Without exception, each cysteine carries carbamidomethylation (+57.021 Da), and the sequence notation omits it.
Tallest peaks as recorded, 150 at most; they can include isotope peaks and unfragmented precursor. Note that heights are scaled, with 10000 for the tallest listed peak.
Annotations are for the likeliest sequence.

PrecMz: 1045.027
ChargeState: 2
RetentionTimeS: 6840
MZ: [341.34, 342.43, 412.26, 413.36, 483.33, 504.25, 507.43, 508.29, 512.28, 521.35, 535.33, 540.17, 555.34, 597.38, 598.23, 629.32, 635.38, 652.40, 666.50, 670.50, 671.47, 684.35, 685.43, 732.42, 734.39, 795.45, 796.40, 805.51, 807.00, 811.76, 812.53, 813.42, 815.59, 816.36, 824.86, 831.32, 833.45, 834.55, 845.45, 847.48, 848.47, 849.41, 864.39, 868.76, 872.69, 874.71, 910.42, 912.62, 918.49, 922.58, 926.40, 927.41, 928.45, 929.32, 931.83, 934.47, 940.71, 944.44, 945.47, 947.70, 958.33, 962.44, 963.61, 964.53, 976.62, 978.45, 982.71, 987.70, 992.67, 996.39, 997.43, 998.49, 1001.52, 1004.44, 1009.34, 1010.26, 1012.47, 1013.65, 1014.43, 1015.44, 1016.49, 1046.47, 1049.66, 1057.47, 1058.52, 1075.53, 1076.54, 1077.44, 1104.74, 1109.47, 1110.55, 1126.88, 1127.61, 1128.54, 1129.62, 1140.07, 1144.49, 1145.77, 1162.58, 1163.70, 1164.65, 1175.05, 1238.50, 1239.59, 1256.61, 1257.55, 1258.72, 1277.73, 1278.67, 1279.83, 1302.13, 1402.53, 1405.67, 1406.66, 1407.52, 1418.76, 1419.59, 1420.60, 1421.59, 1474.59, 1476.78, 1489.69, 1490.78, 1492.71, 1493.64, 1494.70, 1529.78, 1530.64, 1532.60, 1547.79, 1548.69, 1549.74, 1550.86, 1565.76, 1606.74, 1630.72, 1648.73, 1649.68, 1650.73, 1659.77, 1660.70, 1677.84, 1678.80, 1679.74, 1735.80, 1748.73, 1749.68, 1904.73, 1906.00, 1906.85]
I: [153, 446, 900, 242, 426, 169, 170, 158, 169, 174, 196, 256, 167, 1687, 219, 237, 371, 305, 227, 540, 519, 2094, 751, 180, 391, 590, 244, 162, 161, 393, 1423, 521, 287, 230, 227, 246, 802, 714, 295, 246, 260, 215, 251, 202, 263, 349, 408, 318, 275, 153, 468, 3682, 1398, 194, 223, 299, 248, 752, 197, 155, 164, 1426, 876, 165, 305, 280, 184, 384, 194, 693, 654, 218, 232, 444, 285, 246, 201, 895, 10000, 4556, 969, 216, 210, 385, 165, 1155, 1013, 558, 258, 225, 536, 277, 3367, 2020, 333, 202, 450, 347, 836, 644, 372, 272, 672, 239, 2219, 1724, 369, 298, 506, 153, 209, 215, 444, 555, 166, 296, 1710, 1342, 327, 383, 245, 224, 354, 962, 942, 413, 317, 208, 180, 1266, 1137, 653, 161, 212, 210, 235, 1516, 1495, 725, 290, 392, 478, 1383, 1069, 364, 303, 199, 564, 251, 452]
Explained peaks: 412.26 y4, 483.33 y5, 597.38 y7, 598.23 y7+i, 652.40 b7-18, 670.50 b7, 684.35 y8, 685.43 y8+i, 795.45 y9-17, 796.40 y9-17+i, 812.53 y9, 813.42 y9+i, 824.86 y17^2, 833.45 b8, 910.42 y10-17, 927.41 y10, 928.45 y10+i, 934.47 a9, 944.44 b9-18, 945.47 b9-18+i, 962.44 b9, 963.61 b9+i, 996.39 y11-18, 1014.43 y11, 1015.44 y11+i, 1057.47 b10-18, 1075.53 b10, 1109.47 y12-18, 1110.55 y12-17, 1127.61 y12, 1128.54 y12+i, 1144.49 b11-18, 1162.58 b11, 1163.70 b11+i, 1238.50 y13-18, 1256.61 y13, 1257.55 y13+i, 1277.73 b12, 1405.67 b13, 1419.59 y14, 1420.60 y14+i, 1474.59 b14-18, 1490.78 y15, 1492.71 b14, 1493.64 b14+i, 1529.78 y16-18, 1547.79 y16, 1548.69 y16+i, 1549.74 b15, 1550.86 b15+i, 1606.74 b16, 1630.72 y17-18, 1648.73 y17, 1649.68 y17+i, 1659.77 b17-18, 1660.70 b17-17, 1677.84 b17
Suggested sequence: DLLVTGAYEISDQSGGAGGLR[Label:13C(6)15N(4)] - firm, 99%
Molecular formula: C82[13C]6H143N21[15N]4O33; Monoisotopic mass: 2088.0363 Da; Protein's organism: Homo sapiens; Precursor neutral mass: 2088.039 Da

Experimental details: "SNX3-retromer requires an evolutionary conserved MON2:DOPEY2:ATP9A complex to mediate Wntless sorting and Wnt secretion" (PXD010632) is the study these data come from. Derived from Homo sapiens. The study identifies interaction partners of the retromer-associated sorting nexin SNX3 in human cells to understand how SNX3-retromer sorts the Wnt chaperone Wntless. GFP, GFP-SNX3 and GFP-SNX12 expressing RPE-1 cells were SILAC-labelled, immunoisolated with GFP traps, pooled and analysed together in one multiplexed LC-MS/MS dataset. Recorded for this sample: strain: RPE-1; material: cell lysate; extract: GFP nanotrap immunoprecipitation; silac channels: GFP (light), GFP-SNX3 (medium), GFP-SNX12 (heavy). The sample was digested using trypsin. Instrument: LTQ Orbitrap Velos; fragmentation: CID. Expect fragment mass errors of up to 0.5 m/z.